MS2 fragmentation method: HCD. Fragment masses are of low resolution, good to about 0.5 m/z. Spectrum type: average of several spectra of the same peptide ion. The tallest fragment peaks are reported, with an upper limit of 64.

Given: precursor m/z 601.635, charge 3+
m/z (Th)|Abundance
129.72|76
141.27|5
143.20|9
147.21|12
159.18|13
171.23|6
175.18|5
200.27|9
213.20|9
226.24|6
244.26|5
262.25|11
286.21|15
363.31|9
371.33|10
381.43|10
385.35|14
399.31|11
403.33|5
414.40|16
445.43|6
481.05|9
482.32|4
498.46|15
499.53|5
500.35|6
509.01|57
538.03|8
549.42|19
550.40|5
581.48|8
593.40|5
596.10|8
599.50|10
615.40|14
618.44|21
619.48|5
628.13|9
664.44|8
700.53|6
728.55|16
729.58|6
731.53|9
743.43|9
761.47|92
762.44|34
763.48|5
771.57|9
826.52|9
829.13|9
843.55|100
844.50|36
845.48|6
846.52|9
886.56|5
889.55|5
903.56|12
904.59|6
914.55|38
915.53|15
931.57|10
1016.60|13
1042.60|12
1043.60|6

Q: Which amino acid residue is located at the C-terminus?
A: Lysine, symbol K.

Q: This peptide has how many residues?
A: 15 amino acid residues.

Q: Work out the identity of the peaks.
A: y1 (147.21), y2 (262.25), y3 (363.31), y4 (549.42), y5 (664.44), y6 (761.47), y6^2 (381.43), y7 (889.55), y7^2 (445.43), y8^2 (481.05), b3 (385.35), b4 (498.46), b5 (599.50), b6 (728.55), b7 (843.55), b8 (914.55), b9 (1042.60), b11^2 (628.13), b13^2 (771.57), b14^2 (829.13), y2-H2O (244.26), y6-H2O (743.43), b5-H2O (581.48), b7-NH3 (826.52), a6 (700.53), immonium W (159.18), b4 iso1 (499.53), y4 iso1 (550.40), b6 iso1 (729.58), y6 iso1 (762.44), b7 iso1 (844.50), b8 iso1 (915.53), b9 iso1 (1043.60)

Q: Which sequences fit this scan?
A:
1. RVEITEDAKPDWTDK (prob. 0.99)

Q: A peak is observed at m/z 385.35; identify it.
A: Peak m/z 385.35 -> b3: the first 3 residues (RVE), charge 1+.

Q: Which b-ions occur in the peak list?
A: b3, b4, b5, b6, b7, b8, b9, b11, b13 and b14.